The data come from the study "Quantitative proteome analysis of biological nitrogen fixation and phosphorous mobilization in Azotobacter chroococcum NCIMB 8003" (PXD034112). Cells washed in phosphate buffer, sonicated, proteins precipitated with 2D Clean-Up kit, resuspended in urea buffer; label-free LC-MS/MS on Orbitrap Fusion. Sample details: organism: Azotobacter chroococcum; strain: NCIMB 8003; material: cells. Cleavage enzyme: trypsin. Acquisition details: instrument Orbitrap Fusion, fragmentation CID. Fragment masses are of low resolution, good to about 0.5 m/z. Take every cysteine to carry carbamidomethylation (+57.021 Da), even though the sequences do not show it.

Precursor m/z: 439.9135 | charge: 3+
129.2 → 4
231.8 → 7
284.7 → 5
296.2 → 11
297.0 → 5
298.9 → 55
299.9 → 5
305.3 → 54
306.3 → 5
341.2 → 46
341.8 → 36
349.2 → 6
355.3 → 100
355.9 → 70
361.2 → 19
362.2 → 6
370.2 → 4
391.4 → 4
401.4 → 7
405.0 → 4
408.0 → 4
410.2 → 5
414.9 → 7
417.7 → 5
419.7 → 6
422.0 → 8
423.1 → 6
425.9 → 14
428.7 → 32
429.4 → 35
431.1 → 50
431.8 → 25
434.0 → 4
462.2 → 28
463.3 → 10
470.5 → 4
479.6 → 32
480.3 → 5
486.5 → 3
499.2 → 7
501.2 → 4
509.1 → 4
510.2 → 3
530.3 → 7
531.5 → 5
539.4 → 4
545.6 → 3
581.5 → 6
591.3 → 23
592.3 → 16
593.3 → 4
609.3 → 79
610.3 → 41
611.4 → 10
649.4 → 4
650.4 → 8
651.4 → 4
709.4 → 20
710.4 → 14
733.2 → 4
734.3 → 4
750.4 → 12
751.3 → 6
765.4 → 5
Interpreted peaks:
mz,ion
296.2,b3-NH3 or y5-H2O²⁺
298.9,b5²⁺
305.3,y5²⁺
355.3,b6²⁺
361.2,y3
362.2,y3 M+1
428.7,b7²⁺
462.2,y4
463.3,y4 M+1
479.6,b8²⁺
591.3,y5-H2O
609.3,y5
610.3,y5 M+1
709.4,b6
Top hit: GRVWPIFTGER, probable, 95%
Molecular formula: C61H92N18O15 | Precursor mass error: +14.9 ppm | Matched intensity: 49% | Cleavages seen: 4 of 10 | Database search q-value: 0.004 | Measured neutral mass: 1316.719 Da | Order taken from the database: G1-P5, G9-R11